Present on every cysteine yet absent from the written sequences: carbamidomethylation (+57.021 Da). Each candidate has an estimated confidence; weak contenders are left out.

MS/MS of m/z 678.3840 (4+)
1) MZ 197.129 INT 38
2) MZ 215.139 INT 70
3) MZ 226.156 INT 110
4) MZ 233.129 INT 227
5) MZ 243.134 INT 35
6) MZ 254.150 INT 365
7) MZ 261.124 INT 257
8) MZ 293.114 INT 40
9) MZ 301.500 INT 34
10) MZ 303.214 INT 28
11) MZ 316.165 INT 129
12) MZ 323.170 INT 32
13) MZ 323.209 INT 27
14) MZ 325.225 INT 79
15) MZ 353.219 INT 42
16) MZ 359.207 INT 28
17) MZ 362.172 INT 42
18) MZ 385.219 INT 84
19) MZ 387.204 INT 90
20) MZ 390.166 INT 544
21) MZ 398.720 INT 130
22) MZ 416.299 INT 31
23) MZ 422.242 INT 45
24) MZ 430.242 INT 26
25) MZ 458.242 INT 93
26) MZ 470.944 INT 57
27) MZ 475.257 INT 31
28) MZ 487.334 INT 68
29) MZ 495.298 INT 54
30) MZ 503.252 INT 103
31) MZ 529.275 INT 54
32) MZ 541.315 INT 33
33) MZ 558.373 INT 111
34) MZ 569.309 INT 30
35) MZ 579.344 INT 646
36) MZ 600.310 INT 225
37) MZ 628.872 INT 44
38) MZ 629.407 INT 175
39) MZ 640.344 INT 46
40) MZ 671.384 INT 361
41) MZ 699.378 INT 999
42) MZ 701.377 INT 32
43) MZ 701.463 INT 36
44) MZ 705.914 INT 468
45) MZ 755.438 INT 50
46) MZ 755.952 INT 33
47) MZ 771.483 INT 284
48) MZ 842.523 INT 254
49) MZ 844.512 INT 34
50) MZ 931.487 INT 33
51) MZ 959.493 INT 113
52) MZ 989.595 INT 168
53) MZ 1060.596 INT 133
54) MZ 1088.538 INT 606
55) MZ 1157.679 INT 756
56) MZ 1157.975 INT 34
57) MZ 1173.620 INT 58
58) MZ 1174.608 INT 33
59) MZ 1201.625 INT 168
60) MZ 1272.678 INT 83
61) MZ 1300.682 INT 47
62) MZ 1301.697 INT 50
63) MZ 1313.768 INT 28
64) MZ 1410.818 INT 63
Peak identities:
mz,ion
197.129,int. VP
215.139,int. EI-CO
233.129,int. PY-CO
243.134,int. EI
254.150,int. GVP
261.124,int. PY
293.114,int. YE
303.214,y2
316.165,int. PAF
353.219,int. VPGV
385.219,b3
387.204,int. PAFA
390.166,int. PYE
398.720,b8²⁺
416.299,y3
422.242,int. PGVPA
458.242,int. PAFAA
470.944,y15³⁺
487.334,y4
495.298,y10²⁺
503.252,int. PYEI
529.275,int. PAFAAA
558.373,y5
569.309,int. PGVPAF
579.344,y12²⁺
600.310,b6
628.872,y13²⁺
629.407,y6
671.384,y20³⁺
699.378,b7
705.914,y15²⁺
771.483,y8
842.523,y9
959.493,b9
989.595,y10
1088.538,b10
1157.679,y12
1173.620,a11
1201.625,b11
1300.682,b12
1313.768,y14
1410.818,y15
Peptide: RLDSAGVPYEIVPGVPAFAAAAAALKR
How sure: high
Other contenders: none close
Chemical formula: C124H200N34O34
Calculated monoisotopic mass: 2709.4966 Da
Error: +3.8 ppm
Bonds covered: 19 of 26
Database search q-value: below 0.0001
Order not fixed by the main ion series: R1-D3, S4-G6, P16-A17, K26-R27

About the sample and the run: Sample: Streptomyces peucetius subsp. caesius. Protease for the digest: trypsin. The instrument in this experiment was Q Exactive HF; ions were fragmented by HCD.